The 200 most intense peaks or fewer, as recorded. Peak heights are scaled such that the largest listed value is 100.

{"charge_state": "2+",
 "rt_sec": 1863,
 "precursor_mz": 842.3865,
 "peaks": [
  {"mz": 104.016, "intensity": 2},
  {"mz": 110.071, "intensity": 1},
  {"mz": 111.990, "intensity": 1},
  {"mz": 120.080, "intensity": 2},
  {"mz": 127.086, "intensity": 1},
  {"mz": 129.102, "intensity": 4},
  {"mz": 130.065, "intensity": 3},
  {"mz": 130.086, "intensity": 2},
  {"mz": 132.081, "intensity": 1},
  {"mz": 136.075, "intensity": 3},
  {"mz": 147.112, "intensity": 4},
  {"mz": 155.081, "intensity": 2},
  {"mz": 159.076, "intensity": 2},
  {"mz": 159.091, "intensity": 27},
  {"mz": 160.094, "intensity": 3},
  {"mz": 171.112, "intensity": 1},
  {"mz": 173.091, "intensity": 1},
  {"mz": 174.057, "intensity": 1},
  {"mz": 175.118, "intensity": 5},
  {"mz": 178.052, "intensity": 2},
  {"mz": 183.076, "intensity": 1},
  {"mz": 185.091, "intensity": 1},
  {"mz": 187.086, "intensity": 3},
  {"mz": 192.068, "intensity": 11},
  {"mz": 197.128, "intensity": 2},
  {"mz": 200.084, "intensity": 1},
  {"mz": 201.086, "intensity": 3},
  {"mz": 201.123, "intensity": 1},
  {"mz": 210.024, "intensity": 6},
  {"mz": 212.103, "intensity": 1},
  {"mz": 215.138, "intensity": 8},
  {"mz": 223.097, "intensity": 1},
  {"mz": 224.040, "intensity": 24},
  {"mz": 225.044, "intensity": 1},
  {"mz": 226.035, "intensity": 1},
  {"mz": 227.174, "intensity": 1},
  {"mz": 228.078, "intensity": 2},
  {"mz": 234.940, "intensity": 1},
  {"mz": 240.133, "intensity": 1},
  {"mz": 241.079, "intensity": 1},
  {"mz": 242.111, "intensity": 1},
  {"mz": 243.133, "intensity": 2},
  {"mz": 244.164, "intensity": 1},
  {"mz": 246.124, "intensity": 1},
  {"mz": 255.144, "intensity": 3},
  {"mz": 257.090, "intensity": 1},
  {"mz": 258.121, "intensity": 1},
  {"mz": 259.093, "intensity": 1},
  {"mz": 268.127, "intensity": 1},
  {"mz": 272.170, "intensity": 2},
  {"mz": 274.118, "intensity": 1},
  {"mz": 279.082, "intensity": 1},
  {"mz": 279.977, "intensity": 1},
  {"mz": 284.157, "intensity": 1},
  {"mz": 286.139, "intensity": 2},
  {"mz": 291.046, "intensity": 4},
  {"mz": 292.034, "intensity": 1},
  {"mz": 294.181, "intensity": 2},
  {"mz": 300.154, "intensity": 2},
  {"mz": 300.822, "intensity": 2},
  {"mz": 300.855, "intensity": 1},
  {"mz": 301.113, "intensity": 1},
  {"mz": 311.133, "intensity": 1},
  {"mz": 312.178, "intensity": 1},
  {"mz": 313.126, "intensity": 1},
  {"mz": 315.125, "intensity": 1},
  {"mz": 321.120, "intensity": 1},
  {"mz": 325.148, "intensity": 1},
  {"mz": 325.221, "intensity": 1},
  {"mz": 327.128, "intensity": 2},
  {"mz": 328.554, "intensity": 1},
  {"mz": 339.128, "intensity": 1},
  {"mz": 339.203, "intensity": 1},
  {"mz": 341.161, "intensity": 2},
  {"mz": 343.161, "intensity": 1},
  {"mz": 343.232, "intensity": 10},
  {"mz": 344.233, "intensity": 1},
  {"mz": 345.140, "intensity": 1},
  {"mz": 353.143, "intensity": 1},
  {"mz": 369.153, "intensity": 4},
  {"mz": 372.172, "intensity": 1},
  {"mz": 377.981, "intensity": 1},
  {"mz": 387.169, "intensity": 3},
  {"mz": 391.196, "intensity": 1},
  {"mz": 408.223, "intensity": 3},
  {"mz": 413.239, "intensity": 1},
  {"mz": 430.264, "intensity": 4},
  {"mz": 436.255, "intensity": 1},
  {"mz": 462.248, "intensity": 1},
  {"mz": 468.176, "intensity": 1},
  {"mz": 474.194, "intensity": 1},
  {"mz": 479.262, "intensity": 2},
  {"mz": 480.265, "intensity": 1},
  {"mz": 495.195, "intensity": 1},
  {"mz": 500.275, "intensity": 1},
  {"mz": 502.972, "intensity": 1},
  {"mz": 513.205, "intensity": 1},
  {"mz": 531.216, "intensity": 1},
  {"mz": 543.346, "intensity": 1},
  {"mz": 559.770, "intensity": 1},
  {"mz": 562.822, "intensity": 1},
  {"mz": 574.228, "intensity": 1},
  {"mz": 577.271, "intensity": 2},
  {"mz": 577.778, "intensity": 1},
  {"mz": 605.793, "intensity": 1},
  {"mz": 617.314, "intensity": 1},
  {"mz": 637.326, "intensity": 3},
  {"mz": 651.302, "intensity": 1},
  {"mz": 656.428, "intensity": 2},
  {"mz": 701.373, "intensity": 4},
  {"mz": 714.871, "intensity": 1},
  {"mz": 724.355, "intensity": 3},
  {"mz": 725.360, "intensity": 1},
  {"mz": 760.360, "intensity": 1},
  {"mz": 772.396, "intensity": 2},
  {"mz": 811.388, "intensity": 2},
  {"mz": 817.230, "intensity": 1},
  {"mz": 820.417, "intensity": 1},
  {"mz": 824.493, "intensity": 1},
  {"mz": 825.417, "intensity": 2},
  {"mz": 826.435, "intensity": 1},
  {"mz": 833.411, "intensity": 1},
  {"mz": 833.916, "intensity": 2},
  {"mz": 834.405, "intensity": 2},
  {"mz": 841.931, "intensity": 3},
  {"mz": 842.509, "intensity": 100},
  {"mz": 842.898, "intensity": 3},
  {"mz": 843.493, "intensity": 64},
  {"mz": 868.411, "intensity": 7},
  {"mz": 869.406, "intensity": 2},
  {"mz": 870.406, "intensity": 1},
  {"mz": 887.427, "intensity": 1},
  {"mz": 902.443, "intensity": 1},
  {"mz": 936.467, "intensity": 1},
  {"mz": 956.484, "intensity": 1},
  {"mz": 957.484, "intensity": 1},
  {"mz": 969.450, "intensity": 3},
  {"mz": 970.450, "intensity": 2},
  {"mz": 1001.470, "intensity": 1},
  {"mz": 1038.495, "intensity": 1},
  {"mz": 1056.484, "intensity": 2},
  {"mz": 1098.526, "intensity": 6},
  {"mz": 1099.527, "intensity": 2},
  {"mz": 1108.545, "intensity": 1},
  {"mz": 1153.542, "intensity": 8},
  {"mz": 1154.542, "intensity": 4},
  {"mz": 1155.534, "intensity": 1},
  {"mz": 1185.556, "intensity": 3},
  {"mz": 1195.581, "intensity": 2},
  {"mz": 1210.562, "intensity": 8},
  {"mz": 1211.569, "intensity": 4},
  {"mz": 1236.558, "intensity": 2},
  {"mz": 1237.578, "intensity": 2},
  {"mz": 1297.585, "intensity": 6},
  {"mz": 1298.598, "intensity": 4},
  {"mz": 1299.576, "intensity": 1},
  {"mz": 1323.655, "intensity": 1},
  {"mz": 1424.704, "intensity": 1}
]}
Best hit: EAWSGPSTGSSGTANFK 0.99
PTMs: none; Mass error: +2.9 ppm; Cleavages seen: 14 of 16; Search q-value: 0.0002; Measured neutral mass: 1682.758 Da; Residues the ladder does not order: E1-A2, G12-T13
Fragment matches: imm. W at 159.091 | y13 at 1210.562 | y12 at 1153.542 | y9 at 868.411 | y14 at 1297.585 | y13 13C at 1211.569 | y1 at 147.112 | y14 13C at 1298.598 | y1-H2O at 129.102 | y12 13C at 1154.542 | b3-H2O at 369.153 | y10 at 969.450 | y6 at 637.326 | b3 at 387.169 | b2 at 201.086 | y7 at 724.355 | imm. W 13C at 160.094 | y3 at 408.223 | y9 13C at 869.406 | y2 at 294.181 | int PST at 286.139 | y11 at 1056.484 | y12++ at 577.271 | y1-NH3 at 130.086 | imm. F at 120.080 | y8 at 811.388 | y4 at 479.262 | y10 13C at 970.450 | b4 at 474.194 | y13++ at 605.793 | y7 13C at 725.360 | b5 at 531.216 | a2 at 173.091 | b5-H2O at 513.205 | int GPST at 343.161 | y3-NH3 at 391.196 | y12++ 13C at 577.778 | y4 13C at 480.265 | int SGP at 242.111 | y9 13C2 at 870.406 | int PST-H2O at 268.127 | y11-H2O at 1038.495 | b2-H2O at 183.076

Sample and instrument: Cleaved with trypsin. Note that the instrument was Q Exactive HF.